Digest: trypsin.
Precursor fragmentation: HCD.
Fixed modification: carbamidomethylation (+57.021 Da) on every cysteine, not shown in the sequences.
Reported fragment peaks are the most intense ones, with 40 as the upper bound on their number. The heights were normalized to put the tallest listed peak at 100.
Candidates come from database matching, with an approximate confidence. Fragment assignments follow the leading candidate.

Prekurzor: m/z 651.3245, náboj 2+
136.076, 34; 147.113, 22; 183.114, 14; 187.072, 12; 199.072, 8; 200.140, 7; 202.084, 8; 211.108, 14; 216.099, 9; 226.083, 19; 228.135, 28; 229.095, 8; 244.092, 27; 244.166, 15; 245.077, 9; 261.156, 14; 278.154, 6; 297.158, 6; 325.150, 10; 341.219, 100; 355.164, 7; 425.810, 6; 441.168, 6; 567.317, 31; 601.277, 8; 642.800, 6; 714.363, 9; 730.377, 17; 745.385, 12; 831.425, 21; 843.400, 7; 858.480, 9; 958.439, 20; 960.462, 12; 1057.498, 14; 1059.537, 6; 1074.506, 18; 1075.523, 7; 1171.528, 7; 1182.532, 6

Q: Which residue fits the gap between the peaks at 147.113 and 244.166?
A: Taking the difference yields 97.053, in agreement with proline (P), residue mass 97.053.

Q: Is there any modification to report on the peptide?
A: No, there is none to report.

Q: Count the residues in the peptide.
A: 11 residues.

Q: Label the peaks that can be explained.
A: 341.219 y(3); 136.076 Imm-Y; 567.317 y(5); 228.135 b(2); 244.092 int. NE; 147.113 y(1); 831.425 y(7); 226.083 int. NE-H2O; 1074.506 y(9); 730.377 y(6); 244.166 y(2); 211.108 b(2)-NH3; 1057.498 y(9)-NH3; 960.462 y(8); 325.150 b(3)-NH3; 216.099 int. NE-CO; 229.095 int. NN; 200.140 a(2); 1171.528 y(10)-NH3

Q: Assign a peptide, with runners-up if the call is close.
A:
1) LNNETYPEPPK | near certain

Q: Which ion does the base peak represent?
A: The peak at m/z 341.219 comes from y(3), that is, the last 3 residues (PPK), charge 1+.